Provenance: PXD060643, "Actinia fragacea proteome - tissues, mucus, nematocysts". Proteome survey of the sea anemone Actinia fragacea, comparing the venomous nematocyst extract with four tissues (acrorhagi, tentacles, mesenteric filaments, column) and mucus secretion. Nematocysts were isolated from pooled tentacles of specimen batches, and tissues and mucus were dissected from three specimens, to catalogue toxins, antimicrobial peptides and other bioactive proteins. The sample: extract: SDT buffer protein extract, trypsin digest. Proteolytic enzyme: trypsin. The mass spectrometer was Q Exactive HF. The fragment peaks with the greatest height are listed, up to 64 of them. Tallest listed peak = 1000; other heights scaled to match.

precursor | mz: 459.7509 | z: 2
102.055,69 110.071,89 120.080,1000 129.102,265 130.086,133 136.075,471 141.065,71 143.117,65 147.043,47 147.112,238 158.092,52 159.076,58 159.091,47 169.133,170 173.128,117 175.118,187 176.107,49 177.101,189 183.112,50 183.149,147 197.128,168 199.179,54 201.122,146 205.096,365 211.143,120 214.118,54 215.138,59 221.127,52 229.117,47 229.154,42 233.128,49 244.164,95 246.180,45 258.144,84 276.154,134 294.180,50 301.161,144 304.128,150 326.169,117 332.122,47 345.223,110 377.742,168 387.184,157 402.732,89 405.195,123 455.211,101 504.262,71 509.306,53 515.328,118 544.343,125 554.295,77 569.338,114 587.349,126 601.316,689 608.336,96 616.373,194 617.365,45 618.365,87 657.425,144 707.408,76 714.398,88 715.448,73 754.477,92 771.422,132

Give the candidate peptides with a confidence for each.
FGLPVEEK
Match probability: 99%

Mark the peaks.
| m/z | ion |
|---|---|
| 102.06 | E immonium |
| 120.08 | F immonium |
| 129.10 | y1-H2O |
| 130.09 | y1-NH3 |
| 147.11 | y1 |
| 169.13 | internal PV-CO |
| 177.10 | a2 |
| 183.15 | internal LP-CO |
| 197.13 | internal PV |
| 201.12 | internal VE-CO |
| 205.10 | b2 |
| 211.14 | internal LP |
| 229.12 | internal VE |
| 258.14 | y2-H2O |
| 276.15 | y2 |
| 301.16 | y5 2+ |
| 326.17 | internal PVE |
| 387.18 | y3-H2O |
| 405.20 | y3 |
| 455.21 | internal PVEE |
| 504.26 | y4 |
| 601.32 | y5 |
| 714.40 | y6 |
| 771.42 | y7 |

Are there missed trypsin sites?
No, none.